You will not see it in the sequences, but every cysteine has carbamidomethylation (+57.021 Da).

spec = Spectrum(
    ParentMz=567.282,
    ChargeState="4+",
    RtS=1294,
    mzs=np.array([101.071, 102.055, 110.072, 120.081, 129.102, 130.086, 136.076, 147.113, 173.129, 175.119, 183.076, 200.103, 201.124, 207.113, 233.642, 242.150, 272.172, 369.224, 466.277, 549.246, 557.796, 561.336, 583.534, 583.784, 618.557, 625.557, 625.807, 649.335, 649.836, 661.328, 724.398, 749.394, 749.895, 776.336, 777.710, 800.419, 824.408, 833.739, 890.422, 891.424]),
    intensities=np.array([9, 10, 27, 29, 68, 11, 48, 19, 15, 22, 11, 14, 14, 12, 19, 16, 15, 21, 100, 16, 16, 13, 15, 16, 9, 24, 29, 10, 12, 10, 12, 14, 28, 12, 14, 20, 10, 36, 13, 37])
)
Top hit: AQAYQTGKDISTN[Deamidated]YYASQKK
Confidence in the match: long shot, 25%
Alternative assignments: AQAYQ[Deamidated]TGKDISTNYYASQKK - long shot, 20%; none of these - toss-up, 55%
The fragments leave the site open.
Measured neutral mass: 2265.099 Da
Annotated peaks, taking the likeliest candidate: y1 147.11, y5 561.34, y6 724.40, b2 200.10, y1-H2O 129.10, y1-NH3 130.09, y5-H2O²⁺ 272.17, b2-NH3 183.08, imm. Q 101.07, imm. Y 136.08

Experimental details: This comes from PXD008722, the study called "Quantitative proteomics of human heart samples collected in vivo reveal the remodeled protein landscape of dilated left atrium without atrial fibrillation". Sample origin: Homo sapiens. The sample: material: right atrium biopsy; clinical group: mitral valve regurgitation; fraction: 7. The digestion used trypsin. Acquired on Q Exactive with HCD.